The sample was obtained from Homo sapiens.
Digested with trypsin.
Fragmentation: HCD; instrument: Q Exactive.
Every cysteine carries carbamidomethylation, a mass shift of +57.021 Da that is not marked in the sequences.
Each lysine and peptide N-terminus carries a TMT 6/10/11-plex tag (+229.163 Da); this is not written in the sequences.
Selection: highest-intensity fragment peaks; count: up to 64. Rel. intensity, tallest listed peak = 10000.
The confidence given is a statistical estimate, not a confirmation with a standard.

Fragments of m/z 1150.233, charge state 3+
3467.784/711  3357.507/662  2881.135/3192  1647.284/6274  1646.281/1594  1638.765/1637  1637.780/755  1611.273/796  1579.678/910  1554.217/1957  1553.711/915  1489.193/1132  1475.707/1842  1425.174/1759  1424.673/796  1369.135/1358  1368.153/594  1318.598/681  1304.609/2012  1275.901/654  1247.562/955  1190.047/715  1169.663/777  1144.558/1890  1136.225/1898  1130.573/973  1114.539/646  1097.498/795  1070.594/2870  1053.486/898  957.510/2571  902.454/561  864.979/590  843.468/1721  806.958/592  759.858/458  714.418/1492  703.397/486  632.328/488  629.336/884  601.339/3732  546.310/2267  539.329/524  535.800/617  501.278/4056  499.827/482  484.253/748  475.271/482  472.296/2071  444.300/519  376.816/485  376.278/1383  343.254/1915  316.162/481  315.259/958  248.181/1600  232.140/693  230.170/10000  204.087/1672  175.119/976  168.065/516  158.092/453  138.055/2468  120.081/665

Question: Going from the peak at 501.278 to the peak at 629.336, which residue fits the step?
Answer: The gap equals 128.058 and corresponds to glutamine (Q), which has a residue mass of 128.059.

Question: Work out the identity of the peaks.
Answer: y1-NH3 158.092, y1 175.119, intact tag 230.170, y2 232.140, a1 315.259, y3-NH3 316.162, b1 343.254, a2 444.300, b2 472.296, y5-NH3 484.253, y5 501.278, b3 601.339, y6 629.336, b4 714.418, b12²⁺ 806.958, b5 843.468, y8 902.454, b6 957.510, y19²⁺ 1053.486, b7 1070.594, precursor-NH3³⁺ 1144.558, b8 1169.663, y22²⁺ 1190.047, y12 1247.562, y13 1318.598, y26²⁺ 1424.673, y26²⁺ M+1 1425.174, y27²⁺ 1489.193, y28²⁺ 1553.711, y28²⁺ M+1 1554.217, y15 1579.678, b28²⁺ 1637.780

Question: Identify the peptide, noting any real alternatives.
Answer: LEELENLVSSLREQCTAGAGCCLQPATGR (confidence 0.99)

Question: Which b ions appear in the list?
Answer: b1, b2, b3, b4, b5, b6, b7, b8, b12 and b28.

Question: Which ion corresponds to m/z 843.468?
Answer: m/z: 843.468 | Ion: b5 | Description: the first 5 residues (LEELE), charge 1+